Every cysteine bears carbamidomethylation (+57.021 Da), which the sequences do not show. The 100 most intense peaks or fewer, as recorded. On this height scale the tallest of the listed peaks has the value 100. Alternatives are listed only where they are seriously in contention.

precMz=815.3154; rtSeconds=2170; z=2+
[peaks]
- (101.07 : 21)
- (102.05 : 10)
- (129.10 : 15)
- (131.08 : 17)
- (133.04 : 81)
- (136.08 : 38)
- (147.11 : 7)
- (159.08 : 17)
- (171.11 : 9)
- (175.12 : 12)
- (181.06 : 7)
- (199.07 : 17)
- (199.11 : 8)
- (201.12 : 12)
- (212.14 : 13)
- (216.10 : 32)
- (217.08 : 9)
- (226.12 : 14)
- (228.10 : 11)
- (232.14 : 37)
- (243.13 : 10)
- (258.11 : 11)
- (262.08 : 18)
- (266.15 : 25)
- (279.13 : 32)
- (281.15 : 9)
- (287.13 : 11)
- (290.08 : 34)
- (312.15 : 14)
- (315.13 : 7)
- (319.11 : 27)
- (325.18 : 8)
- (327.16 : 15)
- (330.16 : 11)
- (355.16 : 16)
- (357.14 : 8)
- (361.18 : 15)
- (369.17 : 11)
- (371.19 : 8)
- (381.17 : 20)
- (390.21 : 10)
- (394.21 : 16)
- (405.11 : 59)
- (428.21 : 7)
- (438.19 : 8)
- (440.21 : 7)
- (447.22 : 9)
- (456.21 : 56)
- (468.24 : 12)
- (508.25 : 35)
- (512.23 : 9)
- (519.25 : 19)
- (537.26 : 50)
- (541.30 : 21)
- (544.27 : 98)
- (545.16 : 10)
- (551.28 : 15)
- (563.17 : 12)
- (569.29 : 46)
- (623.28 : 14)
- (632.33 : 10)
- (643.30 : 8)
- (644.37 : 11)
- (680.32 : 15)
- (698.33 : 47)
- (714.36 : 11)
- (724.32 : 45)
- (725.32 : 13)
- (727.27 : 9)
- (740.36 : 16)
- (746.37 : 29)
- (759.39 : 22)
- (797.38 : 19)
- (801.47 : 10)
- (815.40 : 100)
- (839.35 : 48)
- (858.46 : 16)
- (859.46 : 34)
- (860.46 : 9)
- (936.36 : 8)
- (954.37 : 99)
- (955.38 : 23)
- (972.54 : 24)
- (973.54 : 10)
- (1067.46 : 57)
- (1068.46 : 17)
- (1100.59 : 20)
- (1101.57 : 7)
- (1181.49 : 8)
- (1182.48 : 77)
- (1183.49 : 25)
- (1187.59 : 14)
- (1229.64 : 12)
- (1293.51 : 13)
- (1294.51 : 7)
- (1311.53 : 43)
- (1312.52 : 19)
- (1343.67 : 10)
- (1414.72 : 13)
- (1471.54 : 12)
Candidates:
* SACEDLN[+0.9840]DTDFEGR, 99%
Monoisotopic mass: 1628.6260 Da
Share of listed intensity explained: 39%
Neutral mass: 1628.616 Da
Order not shown by the fragments: S1-A2
Peak assignments: 175.12 is y1, 232.14 is y2, 361.18 is y3, 508.25 is y4, 623.28 is y5, 724.32 is y6, 839.35 is y7, 954.37 is y8, 1067.46 is y9, 1182.48 is y10, 1311.53 is y11, 159.08 is b2, 319.11 is b3, 563.17 is b5, 936.36 is y8-H2O, 1293.51 is y11-H2O, 727.27 is y12-H2O²⁺, 545.16 is b5-H2O, 131.08 is a2, 405.11 is CED internal, 102.05 is imm E, 133.04 is imm C(cam), 725.32 is y6 iso1, 955.38 is y8 iso1, 1068.46 is y9 iso1, 1183.49 is y10 iso1, 1294.51 is y11-H2O iso1, 1312.52 is y11 iso1

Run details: The sample under study is from Actinia fragacea. The sample: extract: SDT buffer protein extract, trypsin digest. Digestion protease: trypsin. Acquisition details: instrument Q Exactive HF, fragmentation HCD.